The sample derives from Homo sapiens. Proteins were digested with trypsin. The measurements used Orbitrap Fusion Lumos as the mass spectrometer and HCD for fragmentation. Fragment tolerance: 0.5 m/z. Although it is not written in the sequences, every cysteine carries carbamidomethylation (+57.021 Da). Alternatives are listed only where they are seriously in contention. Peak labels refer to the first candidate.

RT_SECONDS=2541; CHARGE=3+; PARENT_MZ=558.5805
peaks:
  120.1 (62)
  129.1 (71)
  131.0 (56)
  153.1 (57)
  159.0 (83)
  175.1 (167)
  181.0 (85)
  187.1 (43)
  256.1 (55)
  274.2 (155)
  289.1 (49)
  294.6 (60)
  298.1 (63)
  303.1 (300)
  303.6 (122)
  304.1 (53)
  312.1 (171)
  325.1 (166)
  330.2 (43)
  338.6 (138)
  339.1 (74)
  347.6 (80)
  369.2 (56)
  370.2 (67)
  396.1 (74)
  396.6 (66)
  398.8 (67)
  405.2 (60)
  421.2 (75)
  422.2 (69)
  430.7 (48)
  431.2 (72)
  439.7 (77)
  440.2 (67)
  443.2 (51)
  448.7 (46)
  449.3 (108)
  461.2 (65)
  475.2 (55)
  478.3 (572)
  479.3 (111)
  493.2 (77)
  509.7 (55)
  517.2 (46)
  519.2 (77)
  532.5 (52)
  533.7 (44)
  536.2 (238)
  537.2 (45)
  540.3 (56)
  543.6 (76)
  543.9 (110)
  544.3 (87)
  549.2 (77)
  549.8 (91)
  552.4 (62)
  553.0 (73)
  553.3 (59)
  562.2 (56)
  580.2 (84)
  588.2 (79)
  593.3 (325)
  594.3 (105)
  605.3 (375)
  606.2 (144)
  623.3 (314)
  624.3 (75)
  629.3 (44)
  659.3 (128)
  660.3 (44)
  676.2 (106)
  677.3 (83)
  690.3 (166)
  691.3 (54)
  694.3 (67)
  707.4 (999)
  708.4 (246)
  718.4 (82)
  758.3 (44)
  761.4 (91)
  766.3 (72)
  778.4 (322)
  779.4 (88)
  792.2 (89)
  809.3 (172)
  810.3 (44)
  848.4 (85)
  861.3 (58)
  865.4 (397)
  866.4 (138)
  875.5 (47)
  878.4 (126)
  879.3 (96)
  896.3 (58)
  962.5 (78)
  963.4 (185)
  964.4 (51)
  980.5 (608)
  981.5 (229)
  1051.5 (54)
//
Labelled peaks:
175.1  y1
274.2  y2
421.2  y3
478.3  y4
593.3  y5
707.4  y6
778.4  y7
865.4  y8
980.5  y9
1051.5  y10
181.0  b1
325.1  b3
536.2  b5
623.3  b6
312.1  b6++
694.3  b7
347.6  b7++
809.3  b8
896.3  b9
448.7  b9++
461.2  y4-NH3
690.3  y6-NH3
761.4  y7-NH3
848.4  y8-NH3
963.4  y9-NH3
519.2  b5-NH3
605.3  b6-H2O
676.2  b7-H2O
878.4  b9-H2O
153.1  a1
120.1  F immonium
479.3  y4 isotope
537.2  b5 isotope
594.3  y5 isotope
624.3  b6 isotope
691.3  y6-NH3 isotope
708.4  y6 isotope
779.4  y7 isotope
810.3  b8 isotope
866.4  y8 isotope
964.4  y9-NH3 isotope
981.5  y9 isotope
What it could be: {"[+43.0058]-HSGPNSADSANDGFVR": "tentative"}
Neutral mass: 1672.720 Da